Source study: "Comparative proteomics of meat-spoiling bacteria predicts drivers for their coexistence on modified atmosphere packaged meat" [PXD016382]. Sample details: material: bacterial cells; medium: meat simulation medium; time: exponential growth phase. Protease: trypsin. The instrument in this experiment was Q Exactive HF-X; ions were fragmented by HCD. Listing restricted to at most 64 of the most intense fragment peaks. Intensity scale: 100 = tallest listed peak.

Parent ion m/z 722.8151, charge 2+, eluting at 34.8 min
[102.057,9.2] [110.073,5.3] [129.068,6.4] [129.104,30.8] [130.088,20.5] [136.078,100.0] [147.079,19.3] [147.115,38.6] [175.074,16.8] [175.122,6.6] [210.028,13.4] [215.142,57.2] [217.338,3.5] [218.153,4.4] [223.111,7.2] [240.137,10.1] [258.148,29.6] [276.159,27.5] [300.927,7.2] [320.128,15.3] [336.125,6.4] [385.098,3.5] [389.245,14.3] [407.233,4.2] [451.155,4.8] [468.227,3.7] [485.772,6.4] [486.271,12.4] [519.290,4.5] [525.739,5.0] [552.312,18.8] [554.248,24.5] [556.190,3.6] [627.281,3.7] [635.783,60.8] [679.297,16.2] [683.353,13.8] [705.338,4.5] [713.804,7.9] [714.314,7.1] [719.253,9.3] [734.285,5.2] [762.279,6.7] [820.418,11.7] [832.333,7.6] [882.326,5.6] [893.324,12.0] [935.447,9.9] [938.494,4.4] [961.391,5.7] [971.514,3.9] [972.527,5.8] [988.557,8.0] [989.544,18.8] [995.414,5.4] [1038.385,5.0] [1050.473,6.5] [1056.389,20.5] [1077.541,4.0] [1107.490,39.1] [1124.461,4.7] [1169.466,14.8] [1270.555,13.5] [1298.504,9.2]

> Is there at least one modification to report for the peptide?
None.

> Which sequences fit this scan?
SSYGDDHMYIEK
Chance of being right: 99%

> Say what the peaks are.
136.08 Y immonium; 635.78 y10++; 1107.49 y9; 147.12 y1; 129.10 y1-H2O; 258.15 y2-H2O; 276.16 y2; 554.25 y9++; 130.09 y1-NH3; 1056.39 b9; 147.08 a2; 552.31 y4; 175.07 b2; 679.30 y11++; 320.13 b3-H2O; 1169.47 b10; 389.25 y3; 683.35 y5; 1270.56 y10; 893.32 b8; 820.42 y6; 935.45 y7; 102.06 E immonium; 1298.50 b11; 713.80 parent-H2O++; 714.31 parent-NH3++; 762.28 b7; 1050.47 y8; 336.13 int. YGD; 110.07 H immonium; 734.29 a7; 1038.39 b9-H2O; 525.74 y8++; 451.16 int. YGDD; 468.23 y7++

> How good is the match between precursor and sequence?
The calculated m/z equals 722.8061; accordingly, the error equals +12.5 ppm.

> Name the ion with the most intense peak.
mz=136.078; ion=Y immonium; description=the immonium ion of tyrosine

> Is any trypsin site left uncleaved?
Count: 0.